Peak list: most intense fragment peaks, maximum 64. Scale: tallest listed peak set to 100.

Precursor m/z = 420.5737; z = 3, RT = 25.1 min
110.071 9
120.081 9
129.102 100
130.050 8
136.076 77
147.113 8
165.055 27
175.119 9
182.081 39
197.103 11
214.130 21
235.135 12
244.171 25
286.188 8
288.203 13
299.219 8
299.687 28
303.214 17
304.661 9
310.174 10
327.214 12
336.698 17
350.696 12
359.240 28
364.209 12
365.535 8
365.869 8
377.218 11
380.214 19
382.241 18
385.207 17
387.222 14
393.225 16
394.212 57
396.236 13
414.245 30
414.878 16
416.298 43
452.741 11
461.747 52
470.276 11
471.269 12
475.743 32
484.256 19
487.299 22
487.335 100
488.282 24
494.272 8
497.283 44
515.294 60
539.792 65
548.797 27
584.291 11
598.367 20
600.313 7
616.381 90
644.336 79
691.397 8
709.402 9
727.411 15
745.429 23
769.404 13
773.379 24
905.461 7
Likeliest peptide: GRISTEEAIRK [firm, 99%]
Mods: none
Chemical formula: C52H94N18O18
Error: -0.1 ppm
Explained intensity: 50%
Bonds covered: 9 of 10
Source protein: Desmoplakin (DSP, P15924)
Peak assignments: 129.102 -> y1-H2O+; 147.113 -> y1+; 197.103 -> b2-NH3+; 214.130 -> b2+; 244.171 -> y4++; 286.188 -> y2-NH3+; 299.219 -> a3+; 299.687 -> y5-H2O++; 303.214 -> y2+; 327.214 -> b3+; 364.209 -> y6-H2O++; 396.236 -> b4-H2O+; 414.245 -> b4+; 416.298 -> y3+; 470.276 -> internal-EAIR; 487.299 -> a5+; 487.335 -> y4+; 497.283 -> b5-H2O+; 515.294 -> b5+; 598.367 -> y5-H2O+; 616.381 -> y5+; 644.336 -> b6+; 727.411 -> y6-H2O+; 773.379 -> b7+

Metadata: Derived from Homo sapiens. Conditions of this sample: extract: HLA-I bound peptides (immunoprecipitation). There was no protease digestion in this experiment. Instrument used: Orbitrap Fusion Lumos. Fragmentation used: HCD.